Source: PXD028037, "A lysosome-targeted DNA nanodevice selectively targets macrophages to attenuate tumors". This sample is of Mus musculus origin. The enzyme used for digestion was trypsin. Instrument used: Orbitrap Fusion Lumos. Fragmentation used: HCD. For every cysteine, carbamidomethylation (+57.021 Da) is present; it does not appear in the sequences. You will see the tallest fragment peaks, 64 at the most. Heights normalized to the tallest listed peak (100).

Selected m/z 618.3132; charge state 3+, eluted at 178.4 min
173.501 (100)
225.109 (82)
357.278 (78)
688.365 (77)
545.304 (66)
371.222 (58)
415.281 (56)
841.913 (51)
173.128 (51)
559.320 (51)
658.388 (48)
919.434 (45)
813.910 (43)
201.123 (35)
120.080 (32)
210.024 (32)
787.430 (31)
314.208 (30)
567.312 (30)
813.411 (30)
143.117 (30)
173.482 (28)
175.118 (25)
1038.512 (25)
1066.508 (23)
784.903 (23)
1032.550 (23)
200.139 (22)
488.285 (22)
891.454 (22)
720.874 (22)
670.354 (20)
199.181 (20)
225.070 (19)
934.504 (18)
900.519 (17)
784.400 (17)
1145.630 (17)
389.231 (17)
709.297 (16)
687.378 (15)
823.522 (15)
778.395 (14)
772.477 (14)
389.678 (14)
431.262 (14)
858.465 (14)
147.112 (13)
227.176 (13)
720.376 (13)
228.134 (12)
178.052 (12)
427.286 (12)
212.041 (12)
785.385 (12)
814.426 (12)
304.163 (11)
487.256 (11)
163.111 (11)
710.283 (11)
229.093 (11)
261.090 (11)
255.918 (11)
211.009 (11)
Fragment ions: no assignments
Candidate sequences: no reliable match